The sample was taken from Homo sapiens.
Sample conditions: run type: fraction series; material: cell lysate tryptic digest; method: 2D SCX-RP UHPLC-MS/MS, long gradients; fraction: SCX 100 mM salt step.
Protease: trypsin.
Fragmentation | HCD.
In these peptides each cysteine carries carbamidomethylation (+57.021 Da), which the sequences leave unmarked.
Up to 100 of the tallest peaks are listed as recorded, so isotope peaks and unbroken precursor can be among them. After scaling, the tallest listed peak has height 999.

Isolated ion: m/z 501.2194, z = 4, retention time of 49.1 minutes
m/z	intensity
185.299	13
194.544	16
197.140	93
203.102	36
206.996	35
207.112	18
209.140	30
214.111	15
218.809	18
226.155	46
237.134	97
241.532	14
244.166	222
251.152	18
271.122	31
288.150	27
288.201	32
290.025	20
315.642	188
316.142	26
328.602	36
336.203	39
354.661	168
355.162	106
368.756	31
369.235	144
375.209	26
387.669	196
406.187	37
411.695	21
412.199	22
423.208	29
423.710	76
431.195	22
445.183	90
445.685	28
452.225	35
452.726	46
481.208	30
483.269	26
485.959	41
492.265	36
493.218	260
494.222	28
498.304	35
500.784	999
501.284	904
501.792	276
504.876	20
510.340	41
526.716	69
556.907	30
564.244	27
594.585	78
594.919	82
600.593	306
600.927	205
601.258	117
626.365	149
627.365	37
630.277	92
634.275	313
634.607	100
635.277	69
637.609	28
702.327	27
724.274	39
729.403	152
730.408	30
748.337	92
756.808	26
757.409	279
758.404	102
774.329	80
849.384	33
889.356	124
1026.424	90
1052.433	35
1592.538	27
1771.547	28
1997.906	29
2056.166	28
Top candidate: TTMRPQ[Deamidated]SFYDGSHSCAR
Probability: 90%
Next best: TTMRPQSFYDGSHSCAR isolated at M+1 - 5%
PTMs: deamidation on Q6
Calculated mass: 2000.8469 Da
Precursor mass error: +0.8 ppm
Cleavages seen: 10 of 16
Protein: S-methyl-5'-thioadenosine phosphorylase (MTAP, Q13126)
Protein's organism: Homo sapiens
Stretches of unproven order: P5-F8, G11-S12, C15-R17
Annotated peaks, taking the likeliest candidate: 203.102 (b2) | 288.150 (internal-MR) | 315.642 (y5 2+) | 316.142 (y5 2+ isotope) | 387.669 (y7 2+) | 406.187 (y3) | 445.183 (y8 2+) | 445.685 (y8 2+ isotope) | 493.218 (y4) | 494.222 (y4 isotope) | 504.876 (y13 3+) | 526.716 (y9 2+) | 556.907 (y14 3+) | 600.593 (y15 3+) | 600.927 (y15 3+ isotope) | 601.258 (y15 3+ 2nd isotope) | 630.277 (y5) | 634.275 (y16 3+) | 634.607 (y16 3+ isotope) | 756.808 (y13 2+) | 774.329 (y7) | 889.356 (y8) | 1052.433 (y9)